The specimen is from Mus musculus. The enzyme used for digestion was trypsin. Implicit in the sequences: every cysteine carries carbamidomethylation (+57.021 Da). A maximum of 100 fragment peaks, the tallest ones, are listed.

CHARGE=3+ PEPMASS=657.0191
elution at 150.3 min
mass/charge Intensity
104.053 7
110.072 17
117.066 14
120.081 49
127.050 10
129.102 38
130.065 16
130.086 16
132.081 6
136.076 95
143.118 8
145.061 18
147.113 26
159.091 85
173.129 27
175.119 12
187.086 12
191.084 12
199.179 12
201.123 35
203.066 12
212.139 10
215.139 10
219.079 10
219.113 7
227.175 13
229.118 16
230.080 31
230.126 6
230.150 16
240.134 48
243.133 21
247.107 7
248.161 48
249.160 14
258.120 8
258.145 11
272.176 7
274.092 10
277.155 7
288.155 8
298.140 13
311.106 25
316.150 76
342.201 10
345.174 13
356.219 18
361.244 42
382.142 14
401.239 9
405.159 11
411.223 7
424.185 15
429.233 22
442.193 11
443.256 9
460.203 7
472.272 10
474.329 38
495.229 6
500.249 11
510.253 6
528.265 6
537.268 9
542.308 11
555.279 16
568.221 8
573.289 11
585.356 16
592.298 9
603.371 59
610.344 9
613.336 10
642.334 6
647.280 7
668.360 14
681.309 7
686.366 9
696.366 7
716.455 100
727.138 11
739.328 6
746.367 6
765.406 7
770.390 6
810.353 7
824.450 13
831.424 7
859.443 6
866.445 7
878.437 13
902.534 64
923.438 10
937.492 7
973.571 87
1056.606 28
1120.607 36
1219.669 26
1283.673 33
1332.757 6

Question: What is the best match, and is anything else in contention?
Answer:
* GSISDLLYM(ox)AWLEILTK [99%]

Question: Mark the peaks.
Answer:
| m/z | ion |
|---|---|
| 716.455 | y6 |
| 136.076 | imm(Y) |
| 973.571 | y8 |
| 159.091 | imm(W) |
| 316.150 | internal-ISD |
| 902.534 | y7 |
| 603.371 | y5 |
| 248.161 | y2 |
| 240.134 | b3-18 |
| 361.244 | y3 |
| 129.102 | y1-18 |
| 474.329 | y4 |
| 1120.607 | y9 |
| 201.123 | internal-SI |
| 1283.673 | y10 |
| 1056.606 | y9-64 |
| 173.129 | internal-SI-28 |
| 147.113 | y1 |
| 1219.669 | y10-64 |
| 311.106 | internal-YM(ox) |
| 429.233 | internal-ISDL |
| 243.133 | internal-LE |
| 356.219 | internal-LEI |
| 145.061 | b2 |
| 130.086 | y1-17 |
| 230.150 | a3 |
| 229.118 | internal-DL |
| 555.279 | b6-18 |
| 585.356 | y5-18 |
| 382.142 | internal-YM(ox)A |
| 249.160 | internal-LY-28 |
| 668.360 | b7-18 |
| 117.066 | a2 |
| 298.140 | internal-ISD-18 |
| 345.174 | b4 |
| 227.175 | internal-LL |
| 191.084 | internal-M(ox)A-28 |
| 203.066 | internal-SD |
| 199.179 | internal-LL-28 |
| 500.249 | internal-AWLE |
| 405.159 | internal-M(ox)AW |
| 258.145 | b3 |
| 573.289 | b6 |
| 442.193 | b5-18 |
| 342.201 | internal-DLL |
| 127.050 | b2-18 |
| 215.139 | internal-LT |
| 219.079 | internal-M(ox)A |
| 610.344 | y10-64^2 |
| 686.366 | b7 |
| 443.256 | y7-17^2 |
| 568.221 | internal-YM(ox)AW |
| 288.155 | internal-SIS |
| 104.053 | imm(M) |
| 831.424 | b8-18 |
| 277.155 | internal-LY |
| 460.203 | b5 |
| 495.229 | internal-LYM(ox)A |
| 642.334 | y10^2 |
| 1332.757 | y11-64 |